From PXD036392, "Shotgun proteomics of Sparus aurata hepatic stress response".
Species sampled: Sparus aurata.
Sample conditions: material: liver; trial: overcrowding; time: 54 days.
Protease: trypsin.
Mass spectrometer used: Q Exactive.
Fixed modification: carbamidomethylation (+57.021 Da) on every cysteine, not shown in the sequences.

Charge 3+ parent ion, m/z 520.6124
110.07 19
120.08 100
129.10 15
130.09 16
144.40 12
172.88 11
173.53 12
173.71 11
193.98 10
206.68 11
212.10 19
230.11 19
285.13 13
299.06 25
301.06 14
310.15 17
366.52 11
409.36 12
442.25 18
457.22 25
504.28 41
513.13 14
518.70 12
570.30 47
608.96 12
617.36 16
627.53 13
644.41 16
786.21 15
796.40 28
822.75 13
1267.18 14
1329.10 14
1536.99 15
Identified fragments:
ion	m/z
H immonium	110.07
F immonium	120.08
y1-H2O	129.10
y1-NH3	130.09
internal TQ-H2O	212.10
internal TQ	230.11
internal HF	285.13
b3	310.15
b4	457.22
y5	504.28
b5	570.30
y6	617.36
b7	796.40
First choice: TAHFLPEFLGATQK [90%]
Monoisotopic mass: 1558.8144 Da
Precursor mass error: +0.6 ppm
Matched intensity: 57%
Bond coverage: 6 of 13
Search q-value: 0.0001
Taxon: Sparus aurata
Order taken from the database: T1-H3, P6-E7, G10-K14